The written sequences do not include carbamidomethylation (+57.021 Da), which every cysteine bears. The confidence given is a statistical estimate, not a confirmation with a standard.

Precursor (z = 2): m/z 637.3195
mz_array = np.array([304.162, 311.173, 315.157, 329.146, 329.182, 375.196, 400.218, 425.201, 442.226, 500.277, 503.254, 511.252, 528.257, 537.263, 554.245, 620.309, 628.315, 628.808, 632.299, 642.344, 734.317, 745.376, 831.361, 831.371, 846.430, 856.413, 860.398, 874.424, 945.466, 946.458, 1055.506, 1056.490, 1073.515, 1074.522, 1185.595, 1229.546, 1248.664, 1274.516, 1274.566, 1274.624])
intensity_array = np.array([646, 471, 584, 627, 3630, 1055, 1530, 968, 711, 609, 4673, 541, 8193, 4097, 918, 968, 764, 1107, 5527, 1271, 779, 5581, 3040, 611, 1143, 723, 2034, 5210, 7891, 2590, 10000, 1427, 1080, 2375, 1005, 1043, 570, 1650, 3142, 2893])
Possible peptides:
1. SIQAELEQAER, probability 99%
Chemical formula: C52H88N16O21
Precursor mass error: -5.1 ppm
Share of listed intensity explained: 71%
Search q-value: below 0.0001
Source protein: Chromosome partition protein Smc (Amuc_0706, B2UQ08)
Location: 152-162
Measured neutral mass: 1272.624 Da
Residues the ladder does not order: S1-I2, E10-R11
Fragment annotation: 304.162: y_2; 311.173: b_3-18; 329.146: int QAE; 329.182: b_3; 375.196: y_3; 400.218: b_4; 442.226: int IQAE; 503.254: y_4; 511.252: b_5-18; 528.257: y_9-18^2; 537.263: y_9^2; 628.315: precursor-18^2; 628.808: precursor-17^2; 632.299: y_5; 642.344: b_6; 745.376: y_6; 856.413: y_7-18; 874.424: y_7; 945.466: y_8; 1055.506: y_9-18; 1056.490: y_9-17; 1073.515: y_9

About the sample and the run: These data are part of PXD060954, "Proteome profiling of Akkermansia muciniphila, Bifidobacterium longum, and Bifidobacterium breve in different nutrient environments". Derived from Akkermansia muciniphila ATCC BAA-835. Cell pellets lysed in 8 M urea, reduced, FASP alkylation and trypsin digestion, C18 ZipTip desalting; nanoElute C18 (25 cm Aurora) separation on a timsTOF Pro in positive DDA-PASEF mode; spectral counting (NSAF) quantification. Recorded for this sample: strain: ATCC BAA-835; treatment: monoculture; medium: BHI base medium; material: cell pellet; time: 24 h. The digesting enzyme was trypsin. MS used: timsTOF Pro.